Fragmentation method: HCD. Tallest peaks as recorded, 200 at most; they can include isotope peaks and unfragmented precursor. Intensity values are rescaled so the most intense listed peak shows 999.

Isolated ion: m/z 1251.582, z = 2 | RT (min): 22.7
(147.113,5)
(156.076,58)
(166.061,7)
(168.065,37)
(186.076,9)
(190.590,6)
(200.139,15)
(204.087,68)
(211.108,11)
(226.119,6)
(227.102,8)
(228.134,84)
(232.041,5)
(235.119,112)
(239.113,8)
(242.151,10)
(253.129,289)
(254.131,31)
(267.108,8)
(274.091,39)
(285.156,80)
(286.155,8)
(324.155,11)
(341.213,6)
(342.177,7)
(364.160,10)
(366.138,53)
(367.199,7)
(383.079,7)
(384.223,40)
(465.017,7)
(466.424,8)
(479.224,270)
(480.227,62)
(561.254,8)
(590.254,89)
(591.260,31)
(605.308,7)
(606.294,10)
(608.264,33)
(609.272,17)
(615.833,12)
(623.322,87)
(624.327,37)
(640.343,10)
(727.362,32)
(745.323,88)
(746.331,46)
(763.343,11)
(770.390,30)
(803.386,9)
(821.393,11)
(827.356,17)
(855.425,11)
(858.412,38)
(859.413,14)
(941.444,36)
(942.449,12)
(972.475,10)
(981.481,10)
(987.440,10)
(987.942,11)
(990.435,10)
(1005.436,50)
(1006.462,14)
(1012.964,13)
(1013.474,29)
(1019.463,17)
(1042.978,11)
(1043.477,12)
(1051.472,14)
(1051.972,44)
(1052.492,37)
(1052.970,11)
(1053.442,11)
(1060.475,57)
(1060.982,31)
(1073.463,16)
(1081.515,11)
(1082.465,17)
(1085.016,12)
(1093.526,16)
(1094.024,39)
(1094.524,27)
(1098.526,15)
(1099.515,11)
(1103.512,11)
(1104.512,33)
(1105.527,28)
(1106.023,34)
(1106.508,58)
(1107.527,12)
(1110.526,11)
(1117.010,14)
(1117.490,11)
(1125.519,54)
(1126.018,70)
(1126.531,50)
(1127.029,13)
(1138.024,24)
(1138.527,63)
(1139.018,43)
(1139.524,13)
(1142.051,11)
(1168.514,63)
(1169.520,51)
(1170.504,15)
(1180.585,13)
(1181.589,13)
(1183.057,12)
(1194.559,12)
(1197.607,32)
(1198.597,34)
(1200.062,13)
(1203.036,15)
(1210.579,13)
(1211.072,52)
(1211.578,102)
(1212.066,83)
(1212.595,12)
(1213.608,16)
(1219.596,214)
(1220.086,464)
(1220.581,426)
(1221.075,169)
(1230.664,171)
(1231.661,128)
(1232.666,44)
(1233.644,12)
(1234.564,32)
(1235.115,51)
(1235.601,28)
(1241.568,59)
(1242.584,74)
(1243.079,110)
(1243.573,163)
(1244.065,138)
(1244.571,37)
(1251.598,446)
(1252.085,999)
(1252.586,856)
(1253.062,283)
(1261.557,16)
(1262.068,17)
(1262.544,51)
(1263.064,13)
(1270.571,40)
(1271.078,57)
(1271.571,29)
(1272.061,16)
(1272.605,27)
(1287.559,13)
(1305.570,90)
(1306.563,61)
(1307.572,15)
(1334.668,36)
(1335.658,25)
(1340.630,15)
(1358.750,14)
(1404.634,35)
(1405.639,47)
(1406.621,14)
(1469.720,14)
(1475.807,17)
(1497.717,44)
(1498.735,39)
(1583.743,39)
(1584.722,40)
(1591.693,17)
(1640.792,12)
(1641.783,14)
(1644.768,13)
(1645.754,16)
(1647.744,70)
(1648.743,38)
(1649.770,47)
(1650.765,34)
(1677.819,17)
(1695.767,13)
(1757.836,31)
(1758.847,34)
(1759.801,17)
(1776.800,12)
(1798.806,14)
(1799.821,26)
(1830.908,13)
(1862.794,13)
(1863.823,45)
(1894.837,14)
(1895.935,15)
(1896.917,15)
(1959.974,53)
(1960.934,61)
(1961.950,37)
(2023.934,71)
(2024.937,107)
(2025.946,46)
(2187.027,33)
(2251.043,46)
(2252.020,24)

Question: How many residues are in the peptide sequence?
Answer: 21 amino acid residues.

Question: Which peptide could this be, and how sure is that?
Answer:
1) NLGVQQSQGWVHYM(+15.99)IHEPEPH [99%]

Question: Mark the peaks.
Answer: y1 156.076; y2 253.129; y4 479.224; y5 608.264; y6 745.323; y7 858.412; y8 1005.436; y9 1168.514; y10 1305.570; y11 1404.634; y13 1647.744; y15 1862.794; y19²⁺ 1138.024; y20²⁺ 1194.559; b2 228.134; b3 285.156; b4 384.223; b6 640.343; b7 727.362; b8 855.425; b10 1098.526; b11 1197.607; b12 1334.668; b13 1497.717; b14 1644.768; b15 1757.836; b17 2023.934; b19²⁺ 1125.519; y2-H2O 235.119; y3-H2O 364.160; y5-H2O 590.254; y8-CH4SO 941.444; y8-H2O 987.440; y9-CH4SO 1104.512; y10-CH4SO 1241.568; y10-H2O 1287.559; y11-CH4SO 1340.630; y13-CH4SO 1583.743; y17-NH3²⁺ 1051.472; y19-CH4SO²⁺ 1106.023; b2-NH3 211.108; b4-NH3 367.199; b6-NH3 623.322; b10-NH3 1081.515; b11-NH3 1180.585; b16-CH4SO 1830.908; b18-NH3²⁺ 1052.492; b19-NH3²⁺ 1117.010; a2 200.139; a13 1469.720; parent-H2O²⁺ 1242.584; EP internal 227.102; HE-CO internal 239.113; HE internal 267.108; WV internal 286.155; PEP internal 324.155; y2 isotope 254.131; y4 isotope 480.227; y5-H2O isotope 591.260; y5 isotope 609.272; b6-NH3 isotope 624.327; y6 isotope 746.331; y7 isotope 859.413; y8-CH4SO isotope 942.449; b19²⁺ isotope 1126.018; y19²⁺ isotope 1138.527; y9 isotope 1169.520; b11-NH3 isotope 1181.589; parent-H2O²⁺ isotope 1243.079; parent-H2O²⁺ 2nd isotope 1243.573; parent-H2O²⁺ 3rd isotope 1244.065; y10 isotope 1306.563; y10 2nd isotope 1307.572; y11 isotope 1405.639; y13 isotope 1648.743; b15 isotope 1758.847; b17 isotope 2024.937; b17 2nd isotope 2025.946

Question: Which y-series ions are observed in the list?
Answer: y1, y2, y4, y5, y6, y7, y8, y9, y10, y11, y13, y15, y19 and y20.

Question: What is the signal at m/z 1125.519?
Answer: Identity of m/z 1125.519: b19²⁺ - the first 19 residues (NLGVQQSQGWVHYMIHEPE), charge 2+.

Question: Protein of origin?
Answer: Cyclin-dependent kinases regulatory subunit 1 (CKS1B, P61024), residues 45 to 65.

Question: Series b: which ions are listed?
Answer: b2, b3, b4, b6, b7, b8, b10, b11, b12, b13, b14, b15, b17 and b19.